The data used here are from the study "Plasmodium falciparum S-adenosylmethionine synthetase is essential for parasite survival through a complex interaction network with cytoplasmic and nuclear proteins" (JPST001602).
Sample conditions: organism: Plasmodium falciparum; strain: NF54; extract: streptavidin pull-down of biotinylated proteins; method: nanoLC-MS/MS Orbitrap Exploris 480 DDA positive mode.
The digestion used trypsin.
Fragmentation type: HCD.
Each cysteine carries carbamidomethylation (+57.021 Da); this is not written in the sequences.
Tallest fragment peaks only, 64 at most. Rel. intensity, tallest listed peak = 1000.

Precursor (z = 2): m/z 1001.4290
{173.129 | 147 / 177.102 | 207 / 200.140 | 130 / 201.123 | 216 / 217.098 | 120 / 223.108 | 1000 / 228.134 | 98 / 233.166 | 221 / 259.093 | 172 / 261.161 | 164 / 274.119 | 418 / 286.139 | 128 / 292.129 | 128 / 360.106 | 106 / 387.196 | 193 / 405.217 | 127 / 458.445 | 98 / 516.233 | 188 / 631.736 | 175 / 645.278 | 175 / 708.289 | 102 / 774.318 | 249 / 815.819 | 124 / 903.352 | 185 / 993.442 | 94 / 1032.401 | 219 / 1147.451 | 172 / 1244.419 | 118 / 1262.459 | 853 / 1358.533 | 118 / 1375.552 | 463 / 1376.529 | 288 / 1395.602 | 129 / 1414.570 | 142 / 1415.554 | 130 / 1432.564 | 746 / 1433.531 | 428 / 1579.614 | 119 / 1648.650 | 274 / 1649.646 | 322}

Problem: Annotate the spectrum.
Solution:
y2 +FG	223.108
b4	516.233
b5 +E	645.278
b6 +E	774.318
b7 +E	903.352
b8 +E	1032.401
b10 +DD	1262.459
b10++	631.736
b11 +L	1375.552
b12 +G	1432.564
b13 +F	1579.614
y4-H2O	405.217
b11-NH3	1358.533
b12-H2O	1414.570
b12-NH3	1415.554
b14-H2O	1648.650
b14-NH3	1649.646
internal SL-CO	173.129
internal SL	201.123
internal LF-CO	233.166
internal EE	259.093
internal LF	261.161
internal GFS-H2O	274.119
internal DLG	286.139
internal GFS	292.129
internal EDD	360.106

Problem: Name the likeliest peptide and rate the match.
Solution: KEEEEEEEDDLGFSLFG
Probability: 99%
Next best: none in contention